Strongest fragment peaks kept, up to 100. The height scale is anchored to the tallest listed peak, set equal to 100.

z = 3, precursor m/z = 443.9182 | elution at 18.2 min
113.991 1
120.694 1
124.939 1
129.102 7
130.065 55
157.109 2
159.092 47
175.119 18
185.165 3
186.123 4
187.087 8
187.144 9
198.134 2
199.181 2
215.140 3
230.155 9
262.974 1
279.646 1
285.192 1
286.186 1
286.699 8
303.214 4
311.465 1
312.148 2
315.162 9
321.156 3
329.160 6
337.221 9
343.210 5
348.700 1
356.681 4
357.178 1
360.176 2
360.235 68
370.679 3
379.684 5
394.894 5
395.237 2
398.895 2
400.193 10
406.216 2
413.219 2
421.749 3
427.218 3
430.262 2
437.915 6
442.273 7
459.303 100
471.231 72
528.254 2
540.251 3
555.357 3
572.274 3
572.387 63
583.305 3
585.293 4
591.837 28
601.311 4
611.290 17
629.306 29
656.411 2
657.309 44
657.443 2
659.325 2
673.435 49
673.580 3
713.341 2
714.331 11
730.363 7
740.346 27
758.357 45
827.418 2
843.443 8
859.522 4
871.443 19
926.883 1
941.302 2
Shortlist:
1. RGEGAWTLVGKR | high
Chemical formula: C58H96N20O16; Theoretical neutral mass: 1328.7313 Da; Share of listed intensity explained: 74%; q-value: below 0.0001; Residues the ladder does not order: R1-G4
Annotation: 157.109 [y1-H2O], 159.092 [Imm-W], 175.119 [y1], 186.123 [GK internal], 187.144 [TL-CO internal], 215.140 [TL internal], 230.155 [y4 2+], 285.192 [VGK internal], 286.186 [y2-NH3], 286.699 [y5 2+], 303.214 [y2], 329.160 [b6 2+], 337.221 [y6 2+], 343.210 [y3-NH3], 360.235 [y3], 370.679 [b7-H2O 2+], 379.684 [b7 2+], 400.193 [b4], 421.749 [y7-NH3 2+], 427.218 [b8-H2O 2+], 430.262 [y7 2+], 437.915 [prec-H2O 3+], 442.273 [y4-NH3], 459.303 [y4], 471.231 [b5], 555.357 [y5-NH3], 572.387 [y5], 656.411 [y6-NH3], 657.309 [b6], 673.435 [y6], 730.363 [a7], 740.346 [b7-H2O], 758.357 [b7], 843.443 [a8], 859.522 [y7], 871.443 [b8]

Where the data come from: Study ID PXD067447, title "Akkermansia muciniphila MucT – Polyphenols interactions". In terms of species, the sample is from Akkermansia muciniphila ATCC BAA-835. Sample details: strain: MucT (ATCC BAA-835); material: cells; medium: basal medium; treatment: vehicle control; time: 21 h. Enzyme: trypsin. The spectra come from Orbitrap Exploris 480, and fragmentation was by HCD.